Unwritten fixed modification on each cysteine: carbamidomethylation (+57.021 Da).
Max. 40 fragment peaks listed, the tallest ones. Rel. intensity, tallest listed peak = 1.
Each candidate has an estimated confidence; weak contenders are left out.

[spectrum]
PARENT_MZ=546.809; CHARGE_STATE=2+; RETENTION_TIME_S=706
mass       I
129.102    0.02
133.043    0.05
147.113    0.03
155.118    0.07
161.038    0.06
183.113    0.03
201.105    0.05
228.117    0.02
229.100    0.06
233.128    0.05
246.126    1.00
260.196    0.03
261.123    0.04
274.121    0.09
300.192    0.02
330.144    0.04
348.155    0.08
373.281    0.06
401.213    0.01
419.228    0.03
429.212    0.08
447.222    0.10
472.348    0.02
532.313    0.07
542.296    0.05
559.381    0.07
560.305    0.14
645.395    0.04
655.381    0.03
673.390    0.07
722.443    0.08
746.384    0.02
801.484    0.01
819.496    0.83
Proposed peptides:
1. CIPYSVLLK (prob. 0.99)
Mods: only the fixed ones | Share of listed intensity explained: 82% | Bond coverage: 7 of 8 | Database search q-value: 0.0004 | Residues whose order the peaks leave open: C1-I2
Fragment annotation: [(129.10, "y1-H2O"), (133.04, "a1"), (147.11, "y1"), (233.13, "int PY-CO"), (246.13, "a2"), (260.20, "y2"), (261.12, "int PY"), (274.12, "b2"), (300.19, "int SVL"), (330.14, "int PYS-H2O"), (348.16, "int PYS"), (373.28, "y3"), (447.22, "int PYSV"), (472.35, "y4"), (559.38, "y5"), (560.31, "int PYSVL"), (673.39, "int PYSVLL"), (722.44, "y6"), (801.48, "y7-H2O"), (819.50, "y7")]

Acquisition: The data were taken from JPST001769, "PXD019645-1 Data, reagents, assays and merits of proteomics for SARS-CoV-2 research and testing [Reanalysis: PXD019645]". The digesting enzyme was trypsin. Mass spectrometer: Orbitrap Fusion Lumos.